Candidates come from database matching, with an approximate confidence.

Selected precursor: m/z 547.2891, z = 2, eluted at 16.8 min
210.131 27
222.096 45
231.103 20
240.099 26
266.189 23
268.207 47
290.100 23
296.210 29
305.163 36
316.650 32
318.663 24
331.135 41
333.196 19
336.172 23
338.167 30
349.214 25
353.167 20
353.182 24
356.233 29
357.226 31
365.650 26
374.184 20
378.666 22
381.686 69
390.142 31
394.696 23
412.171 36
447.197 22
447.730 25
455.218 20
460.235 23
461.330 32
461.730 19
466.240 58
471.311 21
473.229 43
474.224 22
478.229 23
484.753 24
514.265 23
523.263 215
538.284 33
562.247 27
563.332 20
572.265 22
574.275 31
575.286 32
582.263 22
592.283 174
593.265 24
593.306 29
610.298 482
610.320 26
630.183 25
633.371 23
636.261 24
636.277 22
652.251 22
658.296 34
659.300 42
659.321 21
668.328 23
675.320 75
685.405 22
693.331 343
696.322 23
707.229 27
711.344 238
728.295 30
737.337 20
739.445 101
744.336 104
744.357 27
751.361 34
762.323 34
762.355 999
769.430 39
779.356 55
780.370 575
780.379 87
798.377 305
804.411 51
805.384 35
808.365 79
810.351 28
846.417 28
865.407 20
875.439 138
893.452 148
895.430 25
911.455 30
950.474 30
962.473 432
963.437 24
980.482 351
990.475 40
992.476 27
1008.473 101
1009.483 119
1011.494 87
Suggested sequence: none found

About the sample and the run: Digestion of the proteins employed trypsin. The instrument was timsTOF Pro.